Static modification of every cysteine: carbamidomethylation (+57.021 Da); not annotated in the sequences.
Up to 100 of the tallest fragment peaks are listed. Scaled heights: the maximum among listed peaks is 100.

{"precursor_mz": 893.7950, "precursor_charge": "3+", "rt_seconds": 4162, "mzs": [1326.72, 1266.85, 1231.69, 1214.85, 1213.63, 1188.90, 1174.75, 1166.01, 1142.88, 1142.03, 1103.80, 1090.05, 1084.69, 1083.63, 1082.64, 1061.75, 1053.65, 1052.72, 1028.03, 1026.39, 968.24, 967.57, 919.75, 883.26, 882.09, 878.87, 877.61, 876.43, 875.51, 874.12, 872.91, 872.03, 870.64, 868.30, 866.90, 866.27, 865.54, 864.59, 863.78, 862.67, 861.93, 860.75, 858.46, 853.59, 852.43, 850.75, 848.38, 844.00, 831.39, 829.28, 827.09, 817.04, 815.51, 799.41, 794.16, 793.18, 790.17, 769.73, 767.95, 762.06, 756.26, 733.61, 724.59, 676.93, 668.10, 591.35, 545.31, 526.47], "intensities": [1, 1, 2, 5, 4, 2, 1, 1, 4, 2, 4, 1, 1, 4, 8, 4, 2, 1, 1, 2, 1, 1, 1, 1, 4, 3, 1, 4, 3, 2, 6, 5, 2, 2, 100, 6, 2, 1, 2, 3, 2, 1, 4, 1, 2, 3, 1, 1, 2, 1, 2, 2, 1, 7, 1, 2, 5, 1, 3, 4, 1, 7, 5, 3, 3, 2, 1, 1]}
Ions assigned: y8 = 870.64 | y10 +PD = 1082.64 | y11 +M = 1213.63 | b13(2+) = 799.41 | y10 iso1 = 1083.63
Interpretation: EAWDKDKTQ(+0.98)IHIMPDTPDIILAK
ID confidence: leaning, 80%
Next best: something unlisted (doubtful, 20%)

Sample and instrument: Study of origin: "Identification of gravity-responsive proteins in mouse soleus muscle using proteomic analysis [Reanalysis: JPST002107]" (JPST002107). Source species: Mus musculus. Proteolysis: trypsin. The measurements used LTQ Orbitrap Elite as the mass spectrometer and CID for fragmentation. The fragment scans are low resolution (about ±0.5 m/z).